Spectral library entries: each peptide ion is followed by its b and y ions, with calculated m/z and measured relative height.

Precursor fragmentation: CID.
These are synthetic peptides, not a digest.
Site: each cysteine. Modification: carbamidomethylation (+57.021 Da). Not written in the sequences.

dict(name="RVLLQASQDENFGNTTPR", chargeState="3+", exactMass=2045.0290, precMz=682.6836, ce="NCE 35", mz_array=[256.177, 272.172, 341.224, 369.261, 373.219, 384.740, 396.704, 448.769, 453.725, 474.267, 482.345, 506.283, 518.246, 570.804, 575.760, 588.310, 610.404, 627.826, 645.331, 681.441, 701.360, 718.824, 729.870, 768.473, 786.892, 792.400, 837.416, 839.395, 887.940, 896.531, 906.443, 936.466, 945.471, 1011.558, 1035.485, 1150.512, 1254.644, 1401.712, 1436.640, 1458.734], intensity_array=[18, 616, 48, 48, 512, 49, 35, 127, 58, 220, 115, 99, 39, 315, 58, 186, 184, 335, 731, 26, 1000, 46, 101, 75, 247, 202, 577, 67, 973, 132, 170, 29, 7, 32, 47, 60, 29, 24, 11, 10], ann=["b2", "y2", "b6²⁺", "b3", "y3", "b7²⁺", "y7²⁺", "b8²⁺", "y8²⁺", "y4", "b4", "b9²⁺", "y9²⁺", "b10²⁺", "y10²⁺", "y5", "b5", "b11²⁺", "y6", "b6", "b12²⁺", "y13²⁺", "b13²⁺", "b7", "b14²⁺", "y7", "b15²⁺", "y15²⁺", "b16²⁺", "b8", "y8", "b17²⁺", "y17²⁺", "b9", "y9", "y10", "b11", "b12", "y13", "b13"])

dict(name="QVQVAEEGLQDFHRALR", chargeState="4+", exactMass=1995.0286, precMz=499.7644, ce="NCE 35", mz_array=[172.452, 175.119, 180.124, 218.138, 228.134, 258.174, 267.161, 288.203, 305.503, 348.190, 356.193, 359.240, 385.884, 400.238, 404.891, 447.906, 455.261, 457.751, 490.920, 514.599, 521.781, 526.298, 546.606, 547.622, 570.285, 578.323, 590.308, 606.833, 607.980, 623.331, 652.400, 655.341, 671.355, 735.876, 741.355, 771.395, 784.384, 799.469, 819.405, 820.929, 841.405, 854.924, 911.466, 914.495, 954.489], intensity_array=[1, 176, 1, 3, 31, 33, 17, 27, 8, 31, 24, 7, 69, 53, 211, 220, 46, 100, 854, 1000, 529, 33, 13, 656, 13, 242, 261, 898, 208, 42, 15, 30, 655, 482, 6, 105, 5, 6, 1, 6, 25, 3, 1, 1, 1], ann=["y4³⁺", "y1", "y3²⁺", "y5³⁺", "b2", "y4²⁺", "y6³⁺", "y2", "y7³⁺", "y8³⁺", "b3", "y3", "y9³⁺", "y6²⁺", "y10³⁺", "y11³⁺", "b4", "y7²⁺", "y12³⁺", "y13³⁺", "y8²⁺", "b5", "b14³⁺", "y14³⁺", "b15³⁺", "y9²⁺", "y15³⁺", "y10²⁺", "b16³⁺", "y16³⁺", "y5", "b6", "y11²⁺", "y12²⁺", "b13²⁺", "y13²⁺", "b7", "y6", "b14²⁺", "y14²⁺", "b8", "b15²⁺", "b16²⁺", "y7", "b9"])

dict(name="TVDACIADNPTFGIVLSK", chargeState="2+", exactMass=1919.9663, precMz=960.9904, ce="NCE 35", mz_array=[316.150, 347.229, 387.187, 446.297, 481.289, 538.311, 547.218, 559.381, 616.403, 631.343, 660.302, 731.339, 763.471, 767.900, 803.419, 846.366, 860.932, 864.519, 910.467, 961.572, 1057.462, 1075.615, 1158.510, 1190.642, 1261.679, 1305.578, 1362.599, 1374.763, 1475.683, 1534.793, 1574.752, 1605.830, 1687.836, 1720.857, 1774.868], intensity_array=[19, 171, 33, 433, 54, 40, 83, 85, 259, 72, 167, 145, 209, 102, 90, 265, 140, 102, 68, 6, 32, 445, 64, 642, 1000, 120, 65, 369, 231, 157, 138, 36, 115, 19, 93], ann=["b3", "y3", "b4", "y4", "y9²⁺", "y10²⁺", "b5", "y5", "y6", "y12²⁺", "b6", "b7", "y7", "y14²⁺", "y15²⁺", "b8", "y16²⁺", "y8", "y17²⁺", "y9", "b10", "y10", "b11", "y11", "y12", "b12", "b13", "y13", "b14", "y14", "b15", "y15", "b16", "y16", "b17"])

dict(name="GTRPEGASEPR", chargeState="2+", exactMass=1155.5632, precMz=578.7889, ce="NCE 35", mz_array=[175.119, 272.172, 280.145, 315.178, 378.685, 541.273, 559.283, 616.305, 745.348, 756.363, 842.400, 885.406, 982.459, 998.501], intensity_array=[88, 655, 13, 223, 14, 156, 55, 247, 45, 21, 463, 1000, 45, 12], ann=["y1", "y2", "y5²⁺", "b3", "b8²⁺", "b5", "y5", "y6", "y7", "b8", "y8", "b9", "b10", "y9"])

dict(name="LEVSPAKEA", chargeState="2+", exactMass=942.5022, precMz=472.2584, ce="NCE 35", mz_array=[219.098, 243.134, 258.145, 301.661, 342.202, 347.193, 351.195, 363.213, 415.716, 418.230, 427.735, 429.234, 515.282, 526.287, 597.324, 602.314, 701.383, 725.419, 830.425, 854.462], intensity_array=[25, 768, 20, 3, 221, 34, 36, 6, 10, 62, 230, 175, 405, 6, 28, 577, 1000, 90, 31, 73], ann=["y2", "b2", "y5²⁺", "y6²⁺", "b3", "y3", "y7²⁺", "b7²⁺", "y8²⁺", "y4", "b8²⁺", "b4", "y5", "b5", "b6", "y6", "y7", "b7", "y8", "b8"])

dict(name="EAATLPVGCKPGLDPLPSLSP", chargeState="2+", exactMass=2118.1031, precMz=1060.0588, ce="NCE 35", mz_array=[316.187, 373.172, 403.219, 486.256, 500.271, 514.266, 562.792, 583.309, 591.303, 613.356, 682.377, 705.358, 710.408, 719.374, 739.398, 810.427, 817.435, 825.435, 873.977, 899.429, 902.469, 924.500, 938.519, 959.011, 960.019, 995.538, 995.541, 1002.527, 1027.524, 1092.594, 1124.577, 1181.598, 1220.688, 1294.682, 1380.719, 1409.709, 1437.741, 1506.762, 1536.809, 1619.846, 1633.862, 1716.899, 1746.946, 1803.931, 1847.994], intensity_array=[6, 22, 25, 172, 426, 24, 19, 37, 13, 67, 85, 43, 327, 32, 44, 114, 357, 177, 181, 136, 202, 242, 146, 425, 407, 152, 152, 558, 416, 343, 27, 26, 119, 164, 99, 615, 279, 24, 45, 834, 1000, 10, 35, 6, 4], ann=["y3", "b4", "y4", "b5", "y5", "b10²⁺", "b11²⁺", "b6", "b12²⁺", "y6", "b7", "b14²⁺", "y7", "y14²⁺", "b8", "b16²⁺", "y16²⁺", "y8", "y17²⁺", "b9", "b18²⁺", "y18²⁺", "y9", "b19²⁺", "y19²⁺", "y20²⁺", "y10", "b20²⁺", "b10", "y11", "b11", "b12", "y12", "b13", "y13", "b14", "y14", "b15", "y15", "b16", "y16", "b17", "y17", "b18", "y18"])

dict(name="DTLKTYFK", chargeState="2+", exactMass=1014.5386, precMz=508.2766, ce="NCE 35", mz_array=[147.113, 217.082, 280.158, 294.181, 330.166, 343.697, 400.239, 435.224, 450.763, 457.245, 458.261, 558.292, 559.309, 686.387, 722.372, 799.471, 869.440, 900.519], intensity_array=[49, 128, 12, 168, 32, 60, 291, 17, 1000, 149, 87, 756, 285, 823, 130, 519, 278, 5], ann=["y1", "b2", "b5²⁺", "y2", "b3", "y5²⁺", "y6²⁺", "b7²⁺", "y7²⁺", "y3", "b4", "y4", "b5", "y5", "b6", "y6", "b7", "y7"])

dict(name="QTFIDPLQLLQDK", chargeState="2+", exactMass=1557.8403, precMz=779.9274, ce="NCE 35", mz_array=[230.114, 262.140, 377.182, 390.198, 429.258, 477.785, 490.266, 503.282, 535.298, 591.840, 605.293, 616.366, 665.374, 702.346, 715.898, 744.425, 815.430, 857.509, 943.488, 954.562, 1056.572, 1069.589, 1169.656, 1182.673, 1297.715, 1329.741, 1412.742, 1430.789], intensity_array=[22, 35, 58, 72, 5, 39, 55, 125, 29, 35, 90, 174, 83, 2, 12, 115, 20, 20, 27, 1000, 28, 846, 30, 163, 15, 155, 17, 7], ann=["b2", "y2", "b3", "y3", "y7²⁺", "y8²⁺", "b4", "y4", "y9²⁺", "y10²⁺", "b5", "y5", "y11²⁺", "b6", "y12²⁺", "y6", "b7", "y7", "b8", "y8", "b9", "y9", "b10", "y10", "b11", "y11", "b12", "y12"])

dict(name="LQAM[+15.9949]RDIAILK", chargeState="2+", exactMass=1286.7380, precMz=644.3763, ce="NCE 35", mz_array=[242.150, 260.197, 279.205, 313.187, 366.179, 373.281, 422.721, 444.318, 458.239, 460.222, 488.286, 514.781, 523.805, 557.402, 571.324, 616.324, 672.429, 731.350, 828.530, 844.435, 915.472, 975.566, 1028.556, 1046.603, 1141.640, 1174.661], intensity_array=[163, 351, 19, 61, 36, 139, 31, 254, 323, 77, 61, 248, 95, 782, 330, 857, 40, 631, 63, 291, 481, 27, 1000, 129, 623, 6], ann=["b2", "y2", "y5²⁺", "b3", "b6²⁺", "y3", "b7²⁺", "y4", "b8²⁺", "b4", "y8²⁺", "b9²⁺", "y9²⁺", "y5", "b10²⁺", "b5", "y6", "b6", "y7", "b7", "b8", "y8", "b9", "y9", "b10", "y10"])

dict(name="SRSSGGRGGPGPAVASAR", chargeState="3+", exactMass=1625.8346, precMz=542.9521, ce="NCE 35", mz_array=[166.090, 167.098, 175.119, 202.616, 238.117, 244.140, 246.156, 252.150, 266.627, 331.172, 333.188, 336.195, 344.678, 364.706, 373.189, 401.699, 404.225, 413.233, 418.204, 441.743, 450.226, 470.254, 475.226, 478.736, 503.294, 527.263, 532.247, 548.305, 562.781, 574.331, 576.815, 605.326, 612.316, 647.834, 648.842, 671.383, 688.349, 691.350, 692.358, 726.869, 728.405, 745.370, 802.391, 825.458, 882.479, 899.444, 939.501, 956.466, 1095.602, 1124.556, 1209.645, 1381.693], intensity_array=[1, 4, 65, 4, 1, 46, 11, 5, 3, 31, 32, 91, 79, 25, 18, 31, 137, 84, 12, 22, 13, 47, 11, 99, 131, 88, 72, 4, 157, 83, 36, 68, 164, 187, 244, 236, 7, 183, 1000, 266, 156, 4, 1, 58, 25, 2, 161, 1, 1, 1, 7, 1], ann=["b3²⁺", "y3²⁺", "y1", "y4²⁺", "b5²⁺", "b2", "y2", "y5²⁺", "b6²⁺", "b3", "y3", "y7²⁺", "b7²⁺", "y8²⁺", "b8²⁺", "b9²⁺", "y4", "y9²⁺", "b4", "y10²⁺", "b10²⁺", "y11²⁺", "b5", "b11²⁺", "y5", "b12²⁺", "b6", "y12²⁺", "b13²⁺", "y6", "y13²⁺", "y14²⁺", "b14²⁺", "b15²⁺", "y15²⁺", "y7", "b7", "b16²⁺", "y16²⁺", "b17²⁺", "y8", "b8", "b9", "y9", "y10", "b10", "y11", "b11", "y12", "b13", "y14", "b16"])

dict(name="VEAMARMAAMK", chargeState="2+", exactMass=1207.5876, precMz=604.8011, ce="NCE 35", mz_array=[229.118, 276.138, 278.153, 300.155, 349.190, 354.188, 389.707, 395.191, 420.228, 430.710, 431.196, 455.227, 466.228, 490.746, 502.233, 531.748, 551.268, 555.267, 658.334, 707.369, 778.406, 789.375, 860.412, 909.447, 931.449, 980.484, 1062.489, 1109.526], intensity_array=[127, 33, 101, 87, 95, 4, 13, 14, 42, 35, 23, 55, 32, 1000, 12, 35, 69, 206, 58, 81, 187, 47, 188, 126, 519, 333, 598, 36], ann=["b2", "y5²⁺", "y2", "b3", "y3", "y6²⁺", "y7²⁺", "b7²⁺", "y4", "b8²⁺", "b4", "y8²⁺", "b9²⁺", "y9²⁺", "b5", "b10²⁺", "y5", "y10²⁺", "b6", "y6", "y7", "b7", "b8", "y8", "b9", "y9", "b10", "y10"])

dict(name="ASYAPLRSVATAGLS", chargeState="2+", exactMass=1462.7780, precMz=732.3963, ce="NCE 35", mz_array=[219.134, 276.155, 322.140, 347.193, 380.211, 393.177, 423.727, 431.243, 448.240, 473.261, 490.230, 508.780, 519.277, 536.311, 559.304, 571.830, 594.822, 603.314, 618.346, 623.333, 653.362, 679.875, 705.378, 759.415, 846.447, 861.479, 945.515, 974.563, 1016.552, 1071.616, 1117.600, 1142.653, 1188.637, 1245.659, 1305.716, 1358.743], intensity_array=[6, 27, 27, 45, 1, 58, 1, 4, 68, 3, 4, 8, 82, 40, 24, 39, 61, 14, 20, 518, 40, 1000, 31, 42, 24, 27, 182, 22, 236, 191, 177, 24, 230, 96, 2, 1], ann=["y2", "y3", "b3", "y4", "b7²⁺", "b4", "b8²⁺", "y9²⁺", "y5", "b9²⁺", "b5", "b10²⁺", "y6", "y11²⁺", "b11²⁺", "y12²⁺", "b12²⁺", "b6", "y7", "b13²⁺", "y13²⁺", "b14²⁺", "y8", "b7", "b8", "y9", "b9", "y10", "b10", "y11", "b11", "y12", "b12", "b13", "y13", "b14"])

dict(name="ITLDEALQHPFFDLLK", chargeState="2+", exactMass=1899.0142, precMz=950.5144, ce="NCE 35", mz_array=[328.223, 373.281, 443.250, 488.308, 511.269, 572.293, 629.353, 633.330, 635.376, 643.330, 664.872, 706.864, 729.393, 756.414, 764.378, 782.445, 786.906, 820.920, 843.448, 879.497, 884.472, 893.972, 1016.556, 1021.531, 1118.584, 1144.615, 1257.699, 1265.652, 1328.736, 1412.721, 1457.779, 1527.748, 1572.806, 1640.832, 1685.890, 1753.916], intensity_array=[6, 85, 28, 79, 13, 23, 14, 10, 80, 138, 36, 13, 185, 107, 114, 90, 87, 77, 169, 1000, 156, 44, 730, 561, 15, 229, 262, 62, 138, 66, 35, 171, 20, 72, 14, 78], ann=["b3", "y3", "b4", "y4", "b9²⁺", "b5", "y10²⁺", "b11²⁺", "y5", "b6", "y11²⁺", "b12²⁺", "y12²⁺", "b7", "b13²⁺", "y6", "y13²⁺", "b14²⁺", "y14²⁺", "y7", "b8", "y15²⁺", "y8", "b9", "b10", "y9", "y10", "b11", "y11", "b12", "y12", "b13", "y13", "b14", "y14", "b15"])

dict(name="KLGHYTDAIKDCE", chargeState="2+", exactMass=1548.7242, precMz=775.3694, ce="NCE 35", mz_array=[242.186, 308.091, 368.171, 408.206, 423.118, 436.267, 476.208, 500.267, 551.213, 564.314, 599.330, 621.828, 626.269, 654.780, 664.297, 700.378, 701.843, 711.322, 735.334, 815.405, 850.361, 886.442, 951.409, 999.526, 1114.472, 1127.621, 1242.648, 1251.531, 1308.552, 1402.678, 1421.637], intensity_array=[19, 29, 13, 11, 43, 16, 4, 39, 207, 52, 49, 157, 48, 32, 29, 66, 1000, 467, 108, 85, 36, 29, 31, 192, 71, 57, 40, 45, 19, 4, 56], ann=["b2", "y2", "y6²⁺", "b7²⁺", "y3", "b4", "y8²⁺", "b9²⁺", "y4", "b10²⁺", "b5", "b11²⁺", "y10²⁺", "y11²⁺", "y5", "b6", "b12²⁺", "y12²⁺", "y6", "b7", "y7", "b8", "y8", "b9", "y9", "b10", "b11", "y10", "y11", "b12", "y12"])